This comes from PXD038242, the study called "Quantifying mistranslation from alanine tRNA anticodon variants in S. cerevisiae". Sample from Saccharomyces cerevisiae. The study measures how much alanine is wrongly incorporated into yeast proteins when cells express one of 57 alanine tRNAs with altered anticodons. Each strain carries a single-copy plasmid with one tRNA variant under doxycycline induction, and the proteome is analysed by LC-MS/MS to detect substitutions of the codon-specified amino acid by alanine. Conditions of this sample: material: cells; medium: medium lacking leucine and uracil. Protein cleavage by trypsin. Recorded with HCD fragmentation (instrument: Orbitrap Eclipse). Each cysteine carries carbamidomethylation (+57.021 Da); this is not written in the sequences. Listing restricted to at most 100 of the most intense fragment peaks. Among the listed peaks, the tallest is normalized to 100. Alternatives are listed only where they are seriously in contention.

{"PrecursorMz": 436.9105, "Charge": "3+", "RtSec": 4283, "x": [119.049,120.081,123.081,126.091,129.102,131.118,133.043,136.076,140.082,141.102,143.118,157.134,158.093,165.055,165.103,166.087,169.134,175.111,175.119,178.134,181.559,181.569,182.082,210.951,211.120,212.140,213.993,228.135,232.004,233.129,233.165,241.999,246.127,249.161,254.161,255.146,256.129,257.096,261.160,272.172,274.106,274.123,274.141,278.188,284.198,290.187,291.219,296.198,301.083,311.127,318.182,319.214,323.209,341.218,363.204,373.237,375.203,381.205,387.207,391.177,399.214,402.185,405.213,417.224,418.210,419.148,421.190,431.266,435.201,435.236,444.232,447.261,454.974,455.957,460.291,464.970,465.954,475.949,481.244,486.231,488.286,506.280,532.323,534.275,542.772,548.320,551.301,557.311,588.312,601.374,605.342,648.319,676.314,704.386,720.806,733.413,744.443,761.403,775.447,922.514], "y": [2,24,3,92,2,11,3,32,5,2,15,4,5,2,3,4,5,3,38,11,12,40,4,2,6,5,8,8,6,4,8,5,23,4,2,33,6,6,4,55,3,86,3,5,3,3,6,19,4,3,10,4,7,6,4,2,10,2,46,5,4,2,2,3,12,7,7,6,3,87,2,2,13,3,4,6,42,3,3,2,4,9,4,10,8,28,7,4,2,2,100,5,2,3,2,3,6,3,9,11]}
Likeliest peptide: LCIFK[+42.0106]GIYPR (high)
Molecular formula: C62H97N15O14S
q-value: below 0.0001
Species: Saccharomyces cerevisiae
Measured neutral mass: 1307.710 Da
Order not shown by the fragments: none
Interpreted peaks:
* 120.08 = immonium F
* 126.09 = immonium K(ac)-NH3
* 133.04 = immonium C(cam)
* 136.08 = immonium Y
* 143.12 = immonium K(ac)
* 158.09 = y1-NH3
* 175.12 = y1
* 228.14 = internal K[+42.0106]G
* 233.17 = internal IF-CO
* 246.13 = a2
* 254.16 = y2-H2O
* 255.15 = y2-NH3
* 261.16 = internal IF
* 272.17 = y2
* 274.12 = b2
* 290.19 = internal FK[+42.0106]-CO
* 318.18 = internal FK[+42.0106]
* 341.22 = internal K[+42.0106]GI
* 375.20 = internal FK[+42.0106]G
* 381.21 = b6^2
* 387.21 = b3
* 399.21 = y9^3
* 417.22 = y3-H2O
* 418.21 = y3-NH3
* 421.19 = internal CIF
* 431.27 = internal IFK[+42.0106]
* 435.24 = y3
* 488.29 = internal IFK[+42.0106]G
* 506.28 = a4
* 534.28 = b4
* 548.32 = y4
* 588.31 = y5-NH3
* 605.34 = y5
* 704.39 = b5
* 733.41 = a6
* 761.40 = b6
* 775.45 = y6
* 922.51 = y7